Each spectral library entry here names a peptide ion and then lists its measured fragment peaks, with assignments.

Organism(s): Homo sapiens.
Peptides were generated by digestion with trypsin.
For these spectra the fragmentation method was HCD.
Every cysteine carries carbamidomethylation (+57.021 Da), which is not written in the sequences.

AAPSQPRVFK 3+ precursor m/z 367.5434
115.086  0.58 a2+
120.081  0.10 F immonium
129.102  0.12 y1-H2O+
130.086  0.11 y1-NH3+
136.075  0.18
143.081  0.32 b2+
147.112  0.10 y1+
157.097  0.15 internal PS-CO
175.119  0.02
181.060  0.03
185.091  0.11 internal PS
199.071  0.02
216.097  0.14 internal SQ
233.128  0.03
254.161  0.03 internal PR
283.655  0.07
286.162  0.33
294.180  0.06 y2+
295.139  0.18 internal PSQ-H2O
313.150  0.04 internal PSQ
319.191  0.03
320.186  0.83 y8+++
323.704  0.06 y5++
333.188  0.06
345.222  0.08
378.728  0.10
379.221  0.06 y6-NH3++
387.733  0.06 y6++
392.725  0.10
404.725  0.04
406.724  0.05
415.728  0.10
431.249  0.43 y7++
436.245  0.04
470.771  0.05 y8-H2O++
471.269  0.06
471.762  0.03
474.264  0.17
479.775  0.81 y8++
514.298  0.02
515.297  0.05 y9++
518.308  0.16
549.352  0.03 y4+
566.305  0.04 internal PSQPR
571.318  0.23
611.329  0.02
628.384  0.05
629.373  0.09 y5-NH3+
637.375  0.05
646.401  1.00 y5+
665.368  0.07 internal PSQPRV
687.391  0.03
715.386  0.07
733.394  0.12
756.449  0.04
757.435  0.06 y6-NH3+
774.458  0.24 y6+
784.439  0.07
812.434  0.08
830.454  0.05
843.482  0.05 y7-H2O+
844.463  0.08 y7-NH3+
861.490  0.70 y7+
871.468  0.06
Reliability: firm, 99%

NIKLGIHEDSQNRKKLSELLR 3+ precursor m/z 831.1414
101.071  0.04 Q immonium
102.055  0.07 E immonium
110.072  0.26 H immonium
120.081  0.12
129.102  0.94
136.076  0.07
137.117  0.24
173.128  0.07 internal LS-CO
175.118  0.24 y1+
183.113  0.06 internal LS-H2O
197.128  0.04
199.108  0.05
200.139  0.82 a2+
201.122  0.07 internal LS
216.097  0.05 internal SQ
228.134  0.31 b2+
243.107  0.06 internal QN
304.113  0.06
356.227  0.06 b3+
401.286  0.05 y3+
412.292  0.13 internal IKLG
427.290  0.12
451.301  0.06 b4-H2O+
452.289  0.05 b4-NH3+
469.312  0.30 b4+
547.224  0.05
629.000  0.07
649.251  0.06
656.379  0.04
675.378  0.05
712.735  0.11 y18+++
716.353  0.04
736.442  0.35 y12++
755.431  0.63 y19+++
785.441  0.04 y13-NH3++
793.123  0.13 y20+++
793.946  0.13 y13++
796.786  0.12
816.793  0.04
819.461  0.07
822.412  0.05
825.120  0.14
825.474  0.47 prec-NH3+++
826.456  0.15
858.462  0.16 y14++
918.492  0.07 y15-NH3++
927.002  0.41 y15++
945.519  0.05
969.521  0.04
983.532  0.07 y16++
984.046  0.05
1003.528  0.07 b9-NH3+
1012.055  1.00 y17++
1021.548  0.06
1059.049  0.08
1059.568  0.06
1060.068  0.14 y18-NH3++
1060.596  0.05
1068.595  0.61 y18++
1124.144  0.14
1132.651  0.47 y19++
1132.883  0.06
1170.616  0.04
1175.535  0.04
Reliability: firm, 99%

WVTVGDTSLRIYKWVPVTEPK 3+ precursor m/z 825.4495
129.103  0.07 y1-H2O+
130.065  0.10
132.081  0.06
147.113  0.03 y1+
159.092  0.27 W immonium
169.134  0.03
170.061  0.08
173.129  0.08 internal VT-CO
186.128  0.13
187.087  0.07
201.124  0.06 internal VT
213.139  0.09
226.155  0.07 y2-H2O+
241.134  0.33
243.135  0.03
244.166  0.31 y2+
258.161  0.91 a2+
269.129  0.09
286.156  0.34 b2+
352.167  0.04
355.196  0.06 y3-H2O+
369.193  0.11 b3-H2O+
370.174  0.05
387.204  0.16 b3+
427.219  0.08 internal PVTE
468.262  0.05 b4-H2O+
471.357  0.04
474.257  0.10 y4+
670.378  0.43 y6+
730.411  0.04
760.415  0.03 b13++
768.431  0.03
769.444  0.08 y7+
807.559  0.10
813.777  0.04
819.446  0.03 prec-H2O+++
819.781  0.13 prec-NH3+++
858.490  0.03 y14++
909.020  0.14 y15++
910.509  0.03
923.993  0.03
955.524  0.09 y8+
966.535  0.05 y16++
973.525  0.08
995.046  0.44 y17++
1034.567  0.03
1044.579  0.26 y18++
1086.099  0.04 y19-H2O++
1095.106  1.00 y19++
1106.588  0.03
1107.585  0.03 b19-NH3++
1111.635  0.03
1144.641  0.15 y20++
1234.685  0.03
1319.719  0.05
1320.705  0.04
1391.739  0.03 b12+
1418.779  0.03
1419.796  0.03
1420.758  0.02
1492.826  0.03
1519.833  0.11 b13+
1745.920  0.03
1947.024  0.03
Reliability: good, 90%

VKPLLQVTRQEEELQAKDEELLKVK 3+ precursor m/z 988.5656
211.144  0.04 b2-NH3+
228.171  0.15 b2+
244.165  0.10
246.181  0.14 y2+
356.145  0.04
374.276  0.10 y3+
480.319  0.04
487.361  0.04 y4+
493.205  0.04
600.444  0.04 y5+
635.315  0.06
662.349  0.06
663.309  0.15
707.419  0.08 y12++
725.906  0.04
771.939  0.04 y13++
775.932  0.11 b13++
781.895  0.04
782.920  0.04
790.426  0.04
832.474  0.09 b14++
858.536  0.09 y7+
864.143  0.08
866.949  0.13
896.503  0.14 b15++
903.476  0.44
906.840  0.07
907.173  0.14
912.844  1.00 y23+++
932.022  0.10 b16++
933.860  0.04
938.995  0.05
939.864  0.20
955.545  0.11 y8-H2O+
973.560  0.16 y8+
979.532  0.07
982.563  0.12 prec-H2O+++
982.896  0.24 prec-NH3+++
996.067  0.04 b17++
1053.583  0.07 b18++
1101.652  0.13 y9+
1125.587  0.04
1143.122  0.05 y19++
1172.689  0.16 y10+
1182.128  0.09
1182.628  0.15 b20++
1207.152  0.08 y20++
1239.168  0.08 b21++
1246.176  0.11
1263.694  0.08 y21++
1286.709  0.04 b22-H2O++
1292.767  0.04 b11+
1295.709  0.34 b22++
1300.749  0.07 y11+
1313.746  0.29
1320.235  0.04 y22++
1323.693  0.05
1359.758  0.15 b23++
1368.762  0.60 y23++
1421.815  0.04 b12+
1450.803  0.05
1550.855  0.06 b13+
1663.937  0.05 b14+
1732.890  0.08
Reliability: firm, 99%

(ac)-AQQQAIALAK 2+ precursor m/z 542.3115
101.070  0.19 Q immonium
102.055  0.14
110.071  0.23
113.071  0.47
120.081  0.71
129.102  0.24 y1-H2O+
130.085  0.09 y1-NH3+
131.082  0.43
136.075  0.08
147.113  0.33 y1+
173.128  0.19
175.118  0.11
179.081  0.12
183.077  0.23
189.087  0.09
196.108  0.19
199.181  0.07
200.139  0.08 y2-H2O+
207.113  0.15
212.103  0.09
214.118  0.21 a2+
217.081  0.09
217.097  0.08
218.150  0.39 y2+
224.103  0.43 b2-H2O+
240.098  0.11
242.114  0.63 b2+
244.166  0.11
256.165  0.10 internal AIA
257.124  0.14 internal QQ
311.134  0.09
313.187  0.09 internal QAI
328.163  0.11 internal QQA
331.234  0.21 y3+
341.219  0.15
354.168  0.08
370.172  0.13 b3+
384.225  0.10 internal QAIA
396.226  0.09
402.272  0.55 y4+
412.753  0.15
439.193  0.12
441.249  0.07 internal QQAI
456.232  0.09
476.783  0.23
495.256  0.13
498.231  0.09 b4+
512.285  0.07
515.357  0.25 y5+
533.801  0.07 prec-NH3++
569.273  0.10 b5+
570.316  0.07
586.392  0.48 y6+
656.353  0.10
697.427  0.17 y7-NH3+
714.451  0.53 y7+
824.513  0.10
825.480  0.43 y8-NH3+
842.509  1.00 y8+
857.469  0.09
936.527  0.09
953.546  0.25 y9-NH3+
970.589  0.09
1029.512  0.12
Reliability: firm, 99%